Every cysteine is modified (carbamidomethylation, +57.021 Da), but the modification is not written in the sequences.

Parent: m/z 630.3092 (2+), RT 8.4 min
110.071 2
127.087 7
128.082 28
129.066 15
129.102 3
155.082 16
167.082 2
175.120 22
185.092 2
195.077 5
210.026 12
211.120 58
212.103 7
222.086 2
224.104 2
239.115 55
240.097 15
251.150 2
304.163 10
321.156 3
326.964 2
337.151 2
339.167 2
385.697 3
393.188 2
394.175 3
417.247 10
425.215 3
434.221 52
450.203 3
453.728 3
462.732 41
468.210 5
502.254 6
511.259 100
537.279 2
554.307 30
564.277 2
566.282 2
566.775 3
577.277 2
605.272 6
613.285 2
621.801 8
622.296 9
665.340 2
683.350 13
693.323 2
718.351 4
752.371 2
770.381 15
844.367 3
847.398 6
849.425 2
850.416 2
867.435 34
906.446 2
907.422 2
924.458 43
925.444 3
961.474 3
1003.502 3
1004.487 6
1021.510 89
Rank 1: none found
Neutral mass: 1258.604 Da

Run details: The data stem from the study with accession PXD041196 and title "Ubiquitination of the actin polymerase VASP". Sample from Homo sapiens. Sample details: strain: HEK293; material: immunoprecipitated Myc-VASP gel band; genotype: overexpression of Myc-tagged human VASP; treatment: MG-132; dose: 10 µM; time: 1 h; extract: Myc immunoprecipitation. Cleavage enzyme: trypsin. The peptide ions were fragmented by HCD; the mass spectrometer was Q Exactive HF.